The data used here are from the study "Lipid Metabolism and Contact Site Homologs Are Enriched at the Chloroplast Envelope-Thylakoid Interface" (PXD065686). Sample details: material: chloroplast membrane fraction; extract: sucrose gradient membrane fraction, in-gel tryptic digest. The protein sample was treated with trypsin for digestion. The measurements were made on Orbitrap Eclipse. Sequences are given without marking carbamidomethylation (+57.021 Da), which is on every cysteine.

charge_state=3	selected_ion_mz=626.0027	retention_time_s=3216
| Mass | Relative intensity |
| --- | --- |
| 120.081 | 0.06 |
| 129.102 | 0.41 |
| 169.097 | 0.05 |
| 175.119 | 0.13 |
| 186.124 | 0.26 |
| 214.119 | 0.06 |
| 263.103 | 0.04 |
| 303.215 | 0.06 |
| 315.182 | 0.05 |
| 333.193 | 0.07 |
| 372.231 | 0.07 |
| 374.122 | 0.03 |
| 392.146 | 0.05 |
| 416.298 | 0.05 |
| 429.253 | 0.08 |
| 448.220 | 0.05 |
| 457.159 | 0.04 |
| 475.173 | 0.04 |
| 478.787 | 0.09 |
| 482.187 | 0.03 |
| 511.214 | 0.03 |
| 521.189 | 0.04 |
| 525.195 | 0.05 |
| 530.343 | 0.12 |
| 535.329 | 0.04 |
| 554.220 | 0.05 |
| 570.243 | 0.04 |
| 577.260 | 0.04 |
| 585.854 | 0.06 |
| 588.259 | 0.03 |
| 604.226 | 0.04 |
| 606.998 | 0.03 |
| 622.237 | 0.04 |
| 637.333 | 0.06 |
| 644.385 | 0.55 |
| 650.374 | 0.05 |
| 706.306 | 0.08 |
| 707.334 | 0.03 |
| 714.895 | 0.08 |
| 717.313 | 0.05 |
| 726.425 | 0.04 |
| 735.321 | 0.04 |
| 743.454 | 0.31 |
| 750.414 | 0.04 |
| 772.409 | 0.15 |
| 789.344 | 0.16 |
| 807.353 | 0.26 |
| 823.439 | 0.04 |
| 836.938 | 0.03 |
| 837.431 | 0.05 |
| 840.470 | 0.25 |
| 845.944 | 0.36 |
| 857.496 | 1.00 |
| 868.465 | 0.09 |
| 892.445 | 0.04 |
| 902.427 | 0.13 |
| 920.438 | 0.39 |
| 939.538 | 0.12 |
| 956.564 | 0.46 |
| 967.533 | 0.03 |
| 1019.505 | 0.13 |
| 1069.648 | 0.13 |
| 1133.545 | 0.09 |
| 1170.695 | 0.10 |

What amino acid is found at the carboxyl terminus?
Residue: arginine (R).

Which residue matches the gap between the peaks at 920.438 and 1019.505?
Subtraction gives 99.067, which matches the residue mass of valine (V) (99.068).

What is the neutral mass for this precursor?
From (m/z − 1.00728) × 3 we get 1874.986 Da.

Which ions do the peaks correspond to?
857.496: y(7); 644.385: y(5); 956.564: y(8); 920.438: b(8); 845.944: y(14)++; 743.454: y(6); 186.124: b(2); 807.353: b(7); 840.470: y(7)-NH3; 789.344: b(7)-H2O; 772.409: y(13)++; 902.427: b(8)-H2O; 1019.505: b(9); 1069.648: y(9); 175.119: y(1); 530.343: y(4); 939.538: y(8)-NH3; 1170.695: y(10); 1133.545: b(10); 478.787: y(8)++; 714.895: y(12)++; 706.306: b(6); 429.253: y(7)++; 333.193: b(3); 372.231: y(6)++; 585.854: y(10)++; 214.119: int(VN); 120.081: immonium F; 303.215: y(2); 169.097: b(2)-NH3; 315.182: b(3)-H2O; 837.431: y(14)-NH3++; 392.146: int(FDE); 416.298: y(3); 448.220: b(4); 650.374: y(11)++; 263.103: int(FD); 521.189: int(FDEE); 535.329: y(9)++; 726.425: y(6)-NH3; 892.445: a(8); 577.260: b(5); 374.122: int(DEE); 606.998: y(15)+++; 836.938: y(14)-H2O++

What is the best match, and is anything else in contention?
GKFDEETLVNVNNIKR (confidence 99%)